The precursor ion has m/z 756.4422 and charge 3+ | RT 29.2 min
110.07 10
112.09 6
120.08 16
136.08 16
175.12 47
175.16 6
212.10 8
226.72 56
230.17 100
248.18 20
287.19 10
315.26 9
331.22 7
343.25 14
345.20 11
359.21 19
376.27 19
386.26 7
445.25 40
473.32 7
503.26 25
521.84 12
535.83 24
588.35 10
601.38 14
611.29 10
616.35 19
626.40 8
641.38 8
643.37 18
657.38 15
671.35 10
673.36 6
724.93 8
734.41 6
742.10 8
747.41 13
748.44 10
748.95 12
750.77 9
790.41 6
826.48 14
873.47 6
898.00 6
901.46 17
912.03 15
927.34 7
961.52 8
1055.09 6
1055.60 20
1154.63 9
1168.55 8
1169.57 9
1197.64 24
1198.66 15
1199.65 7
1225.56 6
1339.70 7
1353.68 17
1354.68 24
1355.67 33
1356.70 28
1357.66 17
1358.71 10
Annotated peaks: 112.09 Imm-R-NH3, 175.12 y(1), 230.17 cleaved tag, 287.19 b(1), 445.25 y(4), 503.26 b(3), 535.83 b(6)^2, 588.35 a(4), 616.35 b(4), 641.38 b(8)^2, 673.36 y(6), 748.44 b(10)^2, 748.95 b(10)^2+i, 750.77 p-NH3^3, 826.48 y(13)^2, 873.47 y(8), 912.03 b(13)^2, 1197.64 y(11), 1198.66 y(11)+i
Top candidate: (+229.16)-GSEIPK(+229.16)PNLTVLDAQAR (confidence 99%)
Elemental formula: C94[13C]8H173N25[15N]2O30 | Theoretical neutral mass: 2266.3051 Da | Precursor mass error: -0.1 ppm | Measured neutral mass: 2266.305 Da | Stretches of unproven order: S2-E3, P5-K6, P7-N8, L12-D13, A14-A16

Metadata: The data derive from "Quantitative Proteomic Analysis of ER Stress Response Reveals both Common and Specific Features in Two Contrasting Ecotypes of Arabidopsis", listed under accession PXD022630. Organism: Arabidopsis thaliana. Proteolysis was carried out with trypsin. The instrument was Q Exactive, and the fragmentation method was HCD.